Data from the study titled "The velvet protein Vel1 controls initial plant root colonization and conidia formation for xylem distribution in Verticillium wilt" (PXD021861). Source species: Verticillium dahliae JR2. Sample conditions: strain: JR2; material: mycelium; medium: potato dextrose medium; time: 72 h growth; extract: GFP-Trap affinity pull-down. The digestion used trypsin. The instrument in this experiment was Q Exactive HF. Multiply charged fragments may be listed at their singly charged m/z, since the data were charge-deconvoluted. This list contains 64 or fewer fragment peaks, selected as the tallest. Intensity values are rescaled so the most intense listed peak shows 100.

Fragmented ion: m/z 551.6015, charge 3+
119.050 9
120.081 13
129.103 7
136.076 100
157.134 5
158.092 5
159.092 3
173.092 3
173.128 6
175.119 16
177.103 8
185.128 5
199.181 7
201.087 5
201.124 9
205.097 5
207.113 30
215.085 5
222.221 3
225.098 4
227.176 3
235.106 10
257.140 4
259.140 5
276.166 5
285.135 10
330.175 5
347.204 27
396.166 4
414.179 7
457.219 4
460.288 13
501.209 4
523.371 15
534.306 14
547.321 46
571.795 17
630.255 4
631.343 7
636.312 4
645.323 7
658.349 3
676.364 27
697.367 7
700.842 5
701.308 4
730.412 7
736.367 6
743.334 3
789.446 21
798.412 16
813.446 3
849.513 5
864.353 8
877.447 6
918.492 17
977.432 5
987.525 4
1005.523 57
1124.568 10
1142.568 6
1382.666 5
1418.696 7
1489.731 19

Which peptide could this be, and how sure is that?
YAEFHSELESLATR (99%)

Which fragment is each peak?
136.076 (immonium Y) | 1005.523 (y9) | 547.321 (y5) | 207.113 (a2) | 676.364 (y6) | 347.204 (y3) | 789.446 (y7) | 1489.731 (y13) | 918.492 (y8) | 571.795 (y10 2+) | 175.119 (y1) | 120.081 (immonium F) | 460.288 (y4) | 1124.568 (y10-H2O) | 285.135 (int(FH)) | 235.106 (b2) | 201.124 (int(SL)) | 864.353 (b7) | 645.323 (y11 2+) | 414.179 (int(EFH)) | 1418.696 (y12) | 173.128 (int(SL-CO)) | 736.367 (y13-H2O 2+) | 1142.568 (y10) | 700.842 (y12-H2O 2+) | 276.166 (y2) | 201.087 (int(AE)) | 330.175 (y3-NH3) | 259.140 (y2-NH3) | 977.432 (b8) | 157.134 (int(LA-CO)) | 158.092 (y1-NH3) | 185.128 (int(LA)) | 257.140 (int(FH-CO)) | 225.098 (int(HS)) | 396.166 (int(EFH-H2O)) | 501.209 (int(EFHS)) | 173.092 (int(AT)) | 658.349 (y6-H2O)

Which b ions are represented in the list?
b2, b7 and b8.

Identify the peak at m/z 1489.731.
m/z: 1489.731 | Ion: y13 | Description: the last 13 residues (AEFHSELESLATR), charge 1+

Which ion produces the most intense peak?
mz=136.076; ion=immonium Y; description=the immonium ion of tyrosine

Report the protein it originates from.
PCI domain-containing protein (BJF96_g9003, A0A2J8F484), residues 118 to 131.